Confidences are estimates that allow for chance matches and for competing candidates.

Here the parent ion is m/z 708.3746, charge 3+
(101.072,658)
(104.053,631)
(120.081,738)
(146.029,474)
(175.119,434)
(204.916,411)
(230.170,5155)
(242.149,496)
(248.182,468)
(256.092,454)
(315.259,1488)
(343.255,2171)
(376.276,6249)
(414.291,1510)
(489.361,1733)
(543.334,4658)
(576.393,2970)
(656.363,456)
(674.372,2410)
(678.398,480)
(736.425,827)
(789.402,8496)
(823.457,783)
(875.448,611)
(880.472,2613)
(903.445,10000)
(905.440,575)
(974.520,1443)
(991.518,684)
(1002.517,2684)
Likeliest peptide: (+229.16)-IAEMDNVLQGSC(+57.02)SLK(+229.16), probability 99%
Chemical formula: C84[13C]8H157N21[15N]2O29S2; Calculated monoisotopic mass: 2122.1168 Da; Precursor mass error: -7.0 ppm; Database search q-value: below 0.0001; Organism: Danio rerio; Neutral mass: 2122.102 Da; Residues whose order the peaks leave open: L8-Q9
Peak assignments:
(101.072,658) <imm(Q)>
(104.053,631) <imm(M)>
(120.081,738) <?>
(146.029,474) <?>
(175.119,434) <?>
(204.916,411) <?>
(230.170,5155) <whole tag>
(242.149,496) <internal LQ>
(248.182,468) <?>
(256.092,454) <?>
(315.259,1488) <a1>
(343.255,2171) <b1>
(376.276,6249) <y1>
(414.291,1510) <b2>
(489.361,1733) <y2>
(543.334,4658) <b3>
(576.393,2970) <y3>
(656.363,456) <b4-H2O>
(674.372,2410) <b4>
(678.398,480) <?>
(736.425,827) <y4>
(789.402,8496) <b5>
(823.457,783) <y5>
(875.448,611) <a6>
(880.472,2613) <y6>
(903.445,10000) <b6>
(905.440,575) <?>
(974.520,1443) <a7>
(991.518,684) <y7-NH3>
(1002.517,2684) <b7>

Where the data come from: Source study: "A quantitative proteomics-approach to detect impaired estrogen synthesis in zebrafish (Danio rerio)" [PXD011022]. Organism: Danio rerio. Recorded for this sample: material: testis; time: 21 days exposure. Protein cleavage by trypsin. MS instrument: Q Exactive.